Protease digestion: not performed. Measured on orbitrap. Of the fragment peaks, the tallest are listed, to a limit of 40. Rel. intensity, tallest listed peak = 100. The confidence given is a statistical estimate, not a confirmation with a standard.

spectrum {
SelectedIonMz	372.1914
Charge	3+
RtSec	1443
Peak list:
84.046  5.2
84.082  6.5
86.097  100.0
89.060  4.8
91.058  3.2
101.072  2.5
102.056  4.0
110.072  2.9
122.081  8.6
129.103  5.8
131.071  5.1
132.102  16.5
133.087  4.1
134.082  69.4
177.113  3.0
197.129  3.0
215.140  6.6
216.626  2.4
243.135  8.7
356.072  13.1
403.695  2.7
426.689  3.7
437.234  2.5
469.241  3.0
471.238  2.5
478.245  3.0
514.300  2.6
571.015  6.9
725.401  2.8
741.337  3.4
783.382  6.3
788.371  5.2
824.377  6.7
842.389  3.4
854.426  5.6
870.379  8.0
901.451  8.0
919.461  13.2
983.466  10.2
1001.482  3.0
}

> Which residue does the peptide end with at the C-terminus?
Leucine or isoleucine, L/I.

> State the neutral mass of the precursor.
Using (m/z − 1.00728) × 3, the mass is 1113.552 Da.

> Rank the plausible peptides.
IEM[Oxidation]HKQAEI
Confidence: very high, 99%

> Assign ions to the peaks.
- imm E-H2O, 84.046
- imm K-NH3, 84.082
- imm L/I, 86.097
- imm Q, 101.072
- imm E, 102.056
- imm H, 110.072
- y(1), 132.102
- a(2), 215.140
- b(2), 243.135
- y(6), 725.401
- b(6), 783.382
- b(7), 854.426
- b(8)-CH4SO, 919.461
- b(8), 983.466
- y(8), 1001.482

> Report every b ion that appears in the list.
b2, b6, b7 and b8.

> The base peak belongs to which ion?
Ion imm L/I is the peak at m/z 86.097: the immonium ion of leucine or isoleucine.

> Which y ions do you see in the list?
y1, y6 and y8.

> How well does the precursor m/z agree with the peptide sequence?
The error is +3.2 ppm relative to the theoretical m/z of 372.1902.